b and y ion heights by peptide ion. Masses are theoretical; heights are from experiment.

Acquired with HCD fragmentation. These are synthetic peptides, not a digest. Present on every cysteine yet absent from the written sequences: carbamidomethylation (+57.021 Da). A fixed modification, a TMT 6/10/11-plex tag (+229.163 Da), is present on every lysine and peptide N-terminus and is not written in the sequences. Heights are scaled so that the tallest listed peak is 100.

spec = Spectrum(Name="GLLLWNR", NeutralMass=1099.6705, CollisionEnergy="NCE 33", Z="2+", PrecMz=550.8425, ms2={175.1190: (63, "y1"), 287.1917: (11, "b1"), 289.1619: (6, "y2"), 400.2757: (22, "b2"), 475.2412: (8, "y3"), 513.3598: (52, "b3"), 588.3253: (11, "y4"), 626.4438: (100, "b4"), 701.4093: (12, "y5"), 812.5232: (24, "b5"), 814.4934: (6, "y6"), 926.5661: (19, "b6")})

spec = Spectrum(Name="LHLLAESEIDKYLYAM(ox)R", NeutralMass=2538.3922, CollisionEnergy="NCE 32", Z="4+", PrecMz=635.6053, ms2={175.1190: (8, "y1"), 240.6602: (23, "b2++"), 297.2023: (37, "b3++"), 343.2543: (16, "b1"), 353.7443: (21, "b4++"), 389.2628: (16, "b5++"), 393.1915: (2, "y3"), 453.7841: (8, "b6++"), 480.3132: (100, "b2"), 497.3002: (3, "b7++"), 556.2548: (5, "y4"), 561.8215: (3, "b8++"), 570.0063: (1, "b11+++"), 593.3973: (42, "b3"), 595.3337: (9, "y7++"), 618.3635: (1, "b9++"), 652.8472: (8, "y8++"), 669.3389: (3, "y5"), 706.4813: (11, "b4"), 709.3892: (8, "y9++"), 773.9105: (5, "y10++"), 777.5184: (5, "b5"), 817.4265: (15, "y11++"), 832.4022: (2, "y6"), 881.9478: (9, "y12++"), 906.5610: (3, "b6"), 917.4664: (18, "y13++"), 974.0084: (4, "y14++"), 1122.6356: (1, "b8")})

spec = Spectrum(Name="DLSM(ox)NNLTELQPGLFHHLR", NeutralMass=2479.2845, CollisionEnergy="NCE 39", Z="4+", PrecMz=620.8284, ms2={175.1190: (18, "y1"), 281.6641: (7, "y4++"), 288.2030: (13, "y2"), 345.1971: (23, "b1"), 355.1983: (5, "y5++"), 411.7403: (3, "y6++"), 425.2619: (27, "y3"), 440.2510: (10, "y7++"), 458.2812: (37, "b2"), 488.7774: (59, "y8++"), 545.3132: (55, "b3"), 552.8067: (1, "y9++"), 562.3209: (30, "y4"), 609.3488: (5, "y10++"), 673.8701: (3, "y11++"), 692.3486: (27, "b4"), 709.3893: (25, "y5"), 724.3939: (7, "y12++"), 806.3916: (13, "b5"), 822.4733: (4, "y6"), 879.4948: (12, "y7"), 920.4345: (14, "b6"), 976.5475: (100, "y8"), 1104.6061: (7, "y9"), 1217.6902: (3, "y10")})

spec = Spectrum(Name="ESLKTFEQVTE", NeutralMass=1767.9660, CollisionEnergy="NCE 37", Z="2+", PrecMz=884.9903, ms2={148.0604: (3, "y1"), 249.1081: (7, "y2"), 359.2128: (11, "b1"), 446.2448: (8, "b2"), 509.3209: (11, "b5++"), 559.3289: (7, "b3"), 582.8551: (16, "b6++"), 647.3764: (67, "b7++"), 711.4056: (100, "b8++"), 760.9399: (22, "b9++"), 811.4637: (7, "b10++"), 916.5868: (5, "b4"), 1017.6345: (3, "b5"), 1164.7029: (3, "b6"), 1210.6517: (2, "y8"), 1293.7455: (7, "b7"), 1410.7678: (2, "y10"), 1421.8041: (5, "b8")})

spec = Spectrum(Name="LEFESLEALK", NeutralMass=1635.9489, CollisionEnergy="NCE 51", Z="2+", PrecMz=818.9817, ms2={343.2543: (79, "b1"), 376.2757: (34, "y1"), 472.2969: (100, "b2"), 489.3598: (9, "y2"), 560.3969: (7, "y3"), 619.3653: (25, "b3"), 689.4395: (2, "y4"), 748.4079: (32, "b4"), 835.4399: (18, "b5"), 948.5240: (3, "b6"), 1077.5665: (2, "b7")})

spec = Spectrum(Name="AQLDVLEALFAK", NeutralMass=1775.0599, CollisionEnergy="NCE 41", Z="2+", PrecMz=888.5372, ms2={301.2073: (42, "b1"), 376.2757: (35, "y1"), 429.2659: (50, "b2"), 447.3128: (29, "y2"), 542.3500: (14, "b3"), 594.3813: (25, "y3"), 657.3769: (100, "b4"), 707.4653: (12, "y4"), 756.4453: (34, "b5"), 778.5024: (12, "y5"), 869.5294: (19, "b6"), 907.5450: (7, "y6"), 998.5720: (22, "b7"), 1020.6291: (6, "y7"), 1069.6091: (16, "b8"), 1119.6975: (4, "y8"), 1182.6931: (6, "b9"), 1234.7245: (3, "y9"), 1329.7616: (1, "b10"), 1347.8085: (1, "y10")})

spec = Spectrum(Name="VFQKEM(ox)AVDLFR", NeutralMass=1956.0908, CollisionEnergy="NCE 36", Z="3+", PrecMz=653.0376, ms2={175.1190: (51, "y1"), 322.1874: (6, "y2"), 329.2386: (30, "b1"), 435.2714: (100, "y3"), 476.3070: (9, "b2"), 481.3154: (15, "b4++"), 545.8367: (28, "b5++"), 550.2984: (6, "y4"), 604.3656: (8, "b3"), 619.3544: (8, "b6++"), 649.3668: (6, "y5"), 654.8729: (8, "b7++"), 677.3735: (2, "y9++"), 704.4072: (6, "b8++"), 720.4039: (13, "y6"), 761.9207: (43, "b9++"), 814.9370: (9, "y11++"), 818.4626: (8, "b10++"), 891.9969: (6, "b11++"), 1407.8070: (4, "b8")})

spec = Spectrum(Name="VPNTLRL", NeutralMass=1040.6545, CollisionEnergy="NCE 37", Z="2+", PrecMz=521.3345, ms2={132.1019: (3, "y1"), 288.2030: (5, "y2"), 329.2386: (86, "b1"), 357.2189: (2, "y6++"), 401.2871: (2, "y3"), 455.7872: (21, "b6++"), 502.3347: (2, "y4"), 540.3343: (24, "b3"), 616.3777: (4, "y5"), 641.3820: (40, "b4"), 713.4304: (100, "y6"), 754.4661: (12, "b5")})